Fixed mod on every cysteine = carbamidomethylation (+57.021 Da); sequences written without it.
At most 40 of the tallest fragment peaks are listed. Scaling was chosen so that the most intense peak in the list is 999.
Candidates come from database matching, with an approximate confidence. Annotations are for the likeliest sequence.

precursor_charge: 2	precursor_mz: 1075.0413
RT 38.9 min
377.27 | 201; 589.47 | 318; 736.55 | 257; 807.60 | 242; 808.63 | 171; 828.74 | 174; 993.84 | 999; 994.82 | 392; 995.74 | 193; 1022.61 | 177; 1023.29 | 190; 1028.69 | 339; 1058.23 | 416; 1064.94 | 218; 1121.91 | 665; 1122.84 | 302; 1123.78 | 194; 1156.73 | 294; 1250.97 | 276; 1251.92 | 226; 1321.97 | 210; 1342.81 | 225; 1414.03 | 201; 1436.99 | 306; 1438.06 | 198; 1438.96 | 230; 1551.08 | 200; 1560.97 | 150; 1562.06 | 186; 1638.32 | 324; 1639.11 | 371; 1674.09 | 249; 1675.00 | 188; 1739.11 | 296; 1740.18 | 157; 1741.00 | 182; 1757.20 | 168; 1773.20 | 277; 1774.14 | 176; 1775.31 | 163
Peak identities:
y9+ 993.84
y11+ 1121.91
y9+ isotope 994.82
b10+ 1028.69
y5+ 589.47
y14+ 1436.99
y11+ isotope 1122.84
y17+ 1739.11
b12+ 1156.73
b18+ 1773.20
y12+ 1250.97
y6+ 736.55
b17+ 1674.09
y7+ 807.60
y12+ isotope 1251.92
b14+ 1342.81
y10+ 1064.94
y13+ 1321.97
y3+ 377.27
b15+ 1414.03
y15+ 1551.08
y14+ isotope 1438.06
b17+ isotope 1675.00
b18+ isotope 1774.14
b8+ 828.74
y17+ isotope 1740.18
b16+ 1560.97
Hits:
* SPIITSNDAEGAGEAFLVTTR: very strong, 99%
Calculated monoisotopic mass: 2148.0699 Da
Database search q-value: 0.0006
From protein: Asparagine--tRNA ligase (asnS, Q6MUF2)
Residues: 154-174
Cleavage: one end was not made by the enzyme

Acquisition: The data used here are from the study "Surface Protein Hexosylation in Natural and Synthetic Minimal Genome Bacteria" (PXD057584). Organisms in this study: Mycoplasmoides genitalium G37 and Mycoplasma mycoides subsp. capri str. GM12. Conditions of this sample: strain: JCVI-Syn3A; material: membrane-enriched cell fraction; genotype: synthetic minimal genome; medium: SP4 medium with 3 mg/mL maltose; time: stationary phase; extract: trypsin/Lys-C digest, C18 cleanup. Enzymatic digestion was performed using trypsin. Mass spectrometer used: LTQ Orbitrap Velos Pro. Fragments were measured at unit resolution, so match them within 0.5 m/z.